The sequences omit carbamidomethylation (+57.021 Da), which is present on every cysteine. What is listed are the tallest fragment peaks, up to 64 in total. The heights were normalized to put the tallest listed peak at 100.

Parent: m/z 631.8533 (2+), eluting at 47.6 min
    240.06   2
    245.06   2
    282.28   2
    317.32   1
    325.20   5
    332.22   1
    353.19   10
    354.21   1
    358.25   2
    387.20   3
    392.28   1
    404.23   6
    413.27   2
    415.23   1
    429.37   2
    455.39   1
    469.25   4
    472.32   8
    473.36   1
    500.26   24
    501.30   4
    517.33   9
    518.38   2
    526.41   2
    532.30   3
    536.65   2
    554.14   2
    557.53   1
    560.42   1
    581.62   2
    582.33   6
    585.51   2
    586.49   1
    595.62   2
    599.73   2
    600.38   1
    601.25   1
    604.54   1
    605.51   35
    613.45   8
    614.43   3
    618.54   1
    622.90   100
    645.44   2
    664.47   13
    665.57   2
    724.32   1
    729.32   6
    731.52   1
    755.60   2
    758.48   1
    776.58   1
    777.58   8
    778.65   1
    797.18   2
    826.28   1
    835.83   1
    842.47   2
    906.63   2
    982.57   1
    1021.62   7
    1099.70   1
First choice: QIDELFLSAVK
P(correct): 99%
Close rivals: none
PTMs: none; Calculated monoisotopic mass: 1261.6918 Da; Mass error: +0.2 ppm; Bonds covered: 5 of 10; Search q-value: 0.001; Observed mass: 1261.692 Da; Stretches of unproven order: Q1-I2, D3-E4, S8-K11
Assigned peaks:
    240.06   2 n/a
    245.06   2 n/a
    282.28   2 n/a
    317.32   1 n/a
    325.20   5 n/a
    332.22   1 n/a
    353.19   10 n/a
    354.21   1 n/a
    358.25   2 n/a
    387.20   3 y(4)-NH3
    392.28   1 n/a
    404.23   6 y(4)
    413.27   2 n/a
    415.23   1 n/a
    429.37   2 n/a
    455.39   1 n/a
    469.25   4 b(4)-NH3
    472.32   8 n/a
    473.36   1 n/a
    500.26   24 y(5)-NH3
    501.30   4 y(5)-NH3 isotope
    517.33   9 y(5)
    518.38   2 y(5) isotope
    526.41   2 n/a
    532.30   3 n/a
    536.65   2 n/a
    554.14   2 n/a
    557.53   1 n/a
    560.42   1 n/a
    581.62   2 n/a
    582.33   6 b(5)-NH3
    585.51   2 n/a
    586.49   1 n/a
    595.62   2 n/a
    599.73   2 n/a
    600.38   1 n/a
    601.25   1 n/a
    604.54   1 n/a
    605.51   35 n/a
    613.45   8 n/a
    614.43   3 n/a
    618.54   1 n/a
    622.90   100 p-H2O^2+
    645.44   2 n/a
    664.47   13 y(6)
    665.57   2 y(6) isotope
    724.32   1 n/a
    729.32   6 b(6)-NH3
    731.52   1 n/a
    755.60   2 n/a
    758.48   1 n/a
    776.58   1 n/a
    777.58   8 y(7)
    778.65   1 y(7) isotope
    797.18   2 n/a
    826.28   1 n/a
    835.83   1 n/a
    842.47   2 b(7)-NH3
    906.63   2 n/a
    982.57   1 n/a
    1021.62   7 y(9)
    1099.70   1 n/a

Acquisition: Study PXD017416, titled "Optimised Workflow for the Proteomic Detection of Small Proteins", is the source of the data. The biological material was derived from Bacillus subtilis subsp. subtilis str. 168. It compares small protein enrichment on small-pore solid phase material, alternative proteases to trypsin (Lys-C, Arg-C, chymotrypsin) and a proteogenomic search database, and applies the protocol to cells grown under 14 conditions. Sample details: strain: 168 trp+; material: cells (intracellular proteins); extract: Lys-C digest; method: LTQ Orbitrap Elite, CID. Enzyme: trypsin. Peptides were fragmented with CID. The fragment scans are low resolution (about ±0.5 m/z).